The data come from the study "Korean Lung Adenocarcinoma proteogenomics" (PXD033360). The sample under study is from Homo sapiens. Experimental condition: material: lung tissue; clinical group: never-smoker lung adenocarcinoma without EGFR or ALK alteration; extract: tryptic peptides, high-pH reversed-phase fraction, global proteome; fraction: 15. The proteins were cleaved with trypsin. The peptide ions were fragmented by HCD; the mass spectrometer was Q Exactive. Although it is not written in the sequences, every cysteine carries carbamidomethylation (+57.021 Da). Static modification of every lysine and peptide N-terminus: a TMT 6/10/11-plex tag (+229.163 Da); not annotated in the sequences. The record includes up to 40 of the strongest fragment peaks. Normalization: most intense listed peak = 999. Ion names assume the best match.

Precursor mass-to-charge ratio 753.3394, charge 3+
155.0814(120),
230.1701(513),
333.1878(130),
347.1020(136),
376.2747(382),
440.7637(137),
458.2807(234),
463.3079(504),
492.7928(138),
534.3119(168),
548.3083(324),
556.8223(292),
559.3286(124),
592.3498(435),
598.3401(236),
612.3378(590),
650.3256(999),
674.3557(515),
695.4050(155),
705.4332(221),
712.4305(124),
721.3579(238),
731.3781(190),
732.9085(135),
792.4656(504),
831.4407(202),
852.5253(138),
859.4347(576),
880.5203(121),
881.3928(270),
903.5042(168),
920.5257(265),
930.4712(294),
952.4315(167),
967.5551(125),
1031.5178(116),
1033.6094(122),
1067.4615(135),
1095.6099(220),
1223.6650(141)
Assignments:
y3 +TGR: 333.1878
y6 +PGY: 650.3256
y7 +A: 721.3579
y8 +C: 881.3928
y9 +A: 952.4315
y10 +D: 1067.4615
b2 +LD: 458.2807
b3 +T: 559.3286
b4 +D: 674.3557
b5 +G: 731.3781
b6 +Q: 859.4347
b7 +A: 930.4712
b8 +T: 1031.5178
a6: 831.4407
internal-CDA: 347.1020
intact tag: 230.1701
Proposed peptide: LDTDGQATCDACAPGYTGR
ID confidence: 99%
Modified residues: only the fixed ones; Monoisotopic mass: 2256.9942 Da; Mass error: +0.9 ppm; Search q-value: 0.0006; Organism: Homo sapiens; Termini: one end was not made by the enzyme; Order not shown by the fragments: L1-D2, P14-Y16, T17-R19